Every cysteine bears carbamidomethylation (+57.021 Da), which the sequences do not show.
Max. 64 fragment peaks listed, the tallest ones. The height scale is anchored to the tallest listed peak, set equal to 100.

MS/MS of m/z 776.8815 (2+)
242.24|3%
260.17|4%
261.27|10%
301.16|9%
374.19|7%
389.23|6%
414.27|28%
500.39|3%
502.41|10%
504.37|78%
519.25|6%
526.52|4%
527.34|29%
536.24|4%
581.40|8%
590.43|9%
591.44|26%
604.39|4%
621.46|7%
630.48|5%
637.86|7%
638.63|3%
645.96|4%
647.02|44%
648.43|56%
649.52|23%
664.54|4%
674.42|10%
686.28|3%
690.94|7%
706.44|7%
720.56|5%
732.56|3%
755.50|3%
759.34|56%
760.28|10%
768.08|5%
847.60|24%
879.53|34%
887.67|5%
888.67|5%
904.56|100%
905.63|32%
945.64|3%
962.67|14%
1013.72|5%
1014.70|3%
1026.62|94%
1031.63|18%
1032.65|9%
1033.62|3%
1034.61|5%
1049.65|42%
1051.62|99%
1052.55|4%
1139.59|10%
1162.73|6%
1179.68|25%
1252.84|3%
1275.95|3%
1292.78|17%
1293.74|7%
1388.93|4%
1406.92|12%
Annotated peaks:
  879.53 y7
  1026.62 y8 +F
  1139.59 y9 +I
  1252.84 y10 +L
  690.94 y11^2+ +Q
  301.16 b2 +[+43.0058]-EQ
  414.27 b3 +L
  527.34 b4 +I
  674.42 b5 +F
  1013.72 b8 +PEI
  768.08 prec-H2O^2+
  1014.70 b8 M+1
Potential peptides:
1) [+43.0058]-EQLIFPEIDYDK | strong
Mods: carbamylation on the N-terminus | Formula: C71H105N15O24 | Monoisotopic mass: 1551.7457 Da | Mass error: +1.8 ppm | Protein: Large ribosomal subunit protein uL5 (rplE, P12877) | Precursor neutral mass: 1551.748 Da

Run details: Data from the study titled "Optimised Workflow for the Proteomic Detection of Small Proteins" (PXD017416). The specimen is from Bacillus subtilis subsp. subtilis str. 168. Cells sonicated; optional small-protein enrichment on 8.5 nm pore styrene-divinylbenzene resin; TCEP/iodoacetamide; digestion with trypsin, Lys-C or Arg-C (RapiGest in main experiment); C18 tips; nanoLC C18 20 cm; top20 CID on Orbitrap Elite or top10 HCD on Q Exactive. Experimental condition: strain: 168 trp+; material: cells; extract: Lys-C digest; method: LTQ Orbitrap Elite, CID. The sample was digested using trypsin. The fragments were produced by CID. Expect fragment mass errors of up to 0.5 m/z.